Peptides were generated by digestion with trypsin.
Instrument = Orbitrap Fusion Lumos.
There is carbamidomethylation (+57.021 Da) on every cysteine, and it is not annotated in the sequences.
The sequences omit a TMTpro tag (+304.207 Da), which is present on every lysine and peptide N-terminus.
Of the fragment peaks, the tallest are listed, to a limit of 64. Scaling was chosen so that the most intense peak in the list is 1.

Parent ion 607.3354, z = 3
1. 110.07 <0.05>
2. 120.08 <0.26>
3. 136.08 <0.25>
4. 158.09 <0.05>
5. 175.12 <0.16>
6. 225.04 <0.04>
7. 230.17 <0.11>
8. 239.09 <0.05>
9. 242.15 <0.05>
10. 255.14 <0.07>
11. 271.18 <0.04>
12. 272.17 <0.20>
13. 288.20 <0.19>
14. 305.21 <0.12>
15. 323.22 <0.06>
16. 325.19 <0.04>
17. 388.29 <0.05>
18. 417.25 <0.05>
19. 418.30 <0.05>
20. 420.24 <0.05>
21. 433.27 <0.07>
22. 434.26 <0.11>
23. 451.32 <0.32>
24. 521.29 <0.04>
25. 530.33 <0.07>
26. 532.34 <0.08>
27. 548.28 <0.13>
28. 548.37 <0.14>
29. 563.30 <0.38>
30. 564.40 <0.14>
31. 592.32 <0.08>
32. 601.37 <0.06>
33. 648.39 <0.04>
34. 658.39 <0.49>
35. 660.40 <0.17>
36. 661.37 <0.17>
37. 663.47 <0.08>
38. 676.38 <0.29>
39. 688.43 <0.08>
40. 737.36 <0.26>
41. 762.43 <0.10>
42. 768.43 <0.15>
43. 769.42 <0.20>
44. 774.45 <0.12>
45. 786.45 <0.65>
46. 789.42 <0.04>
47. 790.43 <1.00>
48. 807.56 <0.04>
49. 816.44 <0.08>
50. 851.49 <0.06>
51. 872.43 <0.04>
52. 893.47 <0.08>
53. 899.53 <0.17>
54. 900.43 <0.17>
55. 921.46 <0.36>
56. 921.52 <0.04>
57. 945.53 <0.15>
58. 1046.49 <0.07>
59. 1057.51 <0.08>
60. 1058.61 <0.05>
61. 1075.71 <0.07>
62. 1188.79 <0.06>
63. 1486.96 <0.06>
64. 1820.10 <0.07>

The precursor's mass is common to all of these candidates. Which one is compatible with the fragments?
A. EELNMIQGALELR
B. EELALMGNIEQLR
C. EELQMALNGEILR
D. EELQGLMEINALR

Best fit: A
Matching the b and y ions to the spectrum gives 13 for A, 6 for B, 6 for C and 5 for D.

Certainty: 0.99
Fragment ions: y1 at 175.12; y2 at 288.20; y3 at 417.25; y4 at 530.33; y5 at 601.37; y6 at 658.39; y7 at 786.45; y8 at 899.53; b1 at 434.26; b2 at 563.30; b3 at 676.38; b4 at 790.43; b5 at 921.46; y1-NH3 at 158.09; y2-NH3 at 271.18; y7-H2O at 768.43; y7-NH3 at 769.42; a3 at 648.39; a4 at 762.43; a5 at 893.47; internal IQ at 242.15; tag ion at 305.21
Probable second peptide in the scan: DSTEYFIIFEPR, charge 3, m/z 607.65; its peaks: y2 at 272.17; y4 at 548.28; y5 at 661.37; b4 at 737.36; y6 at 774.45; b5 at 900.43; y7 at 921.52